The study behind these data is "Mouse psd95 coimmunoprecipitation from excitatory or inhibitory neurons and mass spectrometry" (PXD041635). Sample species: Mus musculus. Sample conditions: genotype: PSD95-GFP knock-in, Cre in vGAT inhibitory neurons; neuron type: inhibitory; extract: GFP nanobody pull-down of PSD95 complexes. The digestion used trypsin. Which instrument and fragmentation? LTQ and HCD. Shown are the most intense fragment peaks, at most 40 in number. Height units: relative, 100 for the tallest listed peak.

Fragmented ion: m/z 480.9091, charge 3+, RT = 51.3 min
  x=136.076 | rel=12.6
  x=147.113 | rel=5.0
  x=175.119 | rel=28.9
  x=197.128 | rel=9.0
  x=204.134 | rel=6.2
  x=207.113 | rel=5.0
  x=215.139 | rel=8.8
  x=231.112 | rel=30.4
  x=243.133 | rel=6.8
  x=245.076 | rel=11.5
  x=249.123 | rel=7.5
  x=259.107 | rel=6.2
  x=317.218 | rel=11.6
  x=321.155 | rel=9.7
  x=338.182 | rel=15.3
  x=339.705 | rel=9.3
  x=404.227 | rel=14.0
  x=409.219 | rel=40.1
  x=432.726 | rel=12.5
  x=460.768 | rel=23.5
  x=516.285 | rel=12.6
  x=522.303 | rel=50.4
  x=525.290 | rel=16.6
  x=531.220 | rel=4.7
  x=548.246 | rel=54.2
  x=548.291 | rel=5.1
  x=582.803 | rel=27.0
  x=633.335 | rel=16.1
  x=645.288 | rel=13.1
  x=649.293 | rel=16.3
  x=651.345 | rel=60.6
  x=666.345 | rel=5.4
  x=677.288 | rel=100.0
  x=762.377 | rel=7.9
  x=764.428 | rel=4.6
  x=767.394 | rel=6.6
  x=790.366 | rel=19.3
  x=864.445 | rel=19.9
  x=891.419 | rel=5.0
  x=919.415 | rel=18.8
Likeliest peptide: REFDEIELAYR [confident]
Mods: none | Theoretical neutral mass: 1439.7045 Da | Mass error: +0.7 ppm | Bond coverage: 7 of 10 | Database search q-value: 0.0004 | Taxon: Mus musculus | Neutral mass: 1439.705 Da | Order not shown by the fragments: R1-D4
Peak annotations:
  x=136.076 | rel=12.6 | assignment=Y immonium
  x=147.113 | rel=5.0 | assignment=?
  x=175.119 | rel=28.9 | assignment=y(1)
  x=197.128 | rel=9.0 | assignment=?
  x=204.134 | rel=6.2 | assignment=?
  x=207.113 | rel=5.0 | assignment=?
  x=215.139 | rel=8.8 | assignment=internal EI-28
  x=231.112 | rel=30.4 | assignment=?
  x=243.133 | rel=6.8 | assignment=internal EI
  x=245.076 | rel=11.5 | assignment=internal DE
  x=249.123 | rel=7.5 | assignment=?
  x=259.107 | rel=6.2 | assignment=?
  x=317.218 | rel=11.6 | assignment=?
  x=321.155 | rel=9.7 | assignment=y(2)-17
  x=338.182 | rel=15.3 | assignment=y(2)
  x=339.705 | rel=9.3 | assignment=?
  x=404.227 | rel=14.0 | assignment=?
  x=409.219 | rel=40.1 | assignment=y(3)
  x=432.726 | rel=12.5 | assignment=?
  x=460.768 | rel=23.5 | assignment=?
  x=516.285 | rel=12.6 | assignment=?
  x=522.303 | rel=50.4 | assignment=y(4)
  x=525.290 | rel=16.6 | assignment=?
  x=531.220 | rel=4.7 | assignment=b(4)-17
  x=548.246 | rel=54.2 | assignment=b(4)
  x=548.291 | rel=5.1 | assignment=?
  x=582.803 | rel=27.0 | assignment=?
  x=633.335 | rel=16.1 | assignment=y(5)-18
  x=645.288 | rel=13.1 | assignment=?
  x=649.293 | rel=16.3 | assignment=a(5)
  x=651.345 | rel=60.6 | assignment=y(5)
  x=666.345 | rel=5.4 | assignment=?
  x=677.288 | rel=100.0 | assignment=b(5)
  x=762.377 | rel=7.9 | assignment=a(6)
  x=764.428 | rel=4.6 | assignment=y(6)
  x=767.394 | rel=6.6 | assignment=?
  x=790.366 | rel=19.3 | assignment=b(6)
  x=864.445 | rel=19.9 | assignment=?
  x=891.419 | rel=5.0 | assignment=a(7)
  x=919.415 | rel=18.8 | assignment=b(7)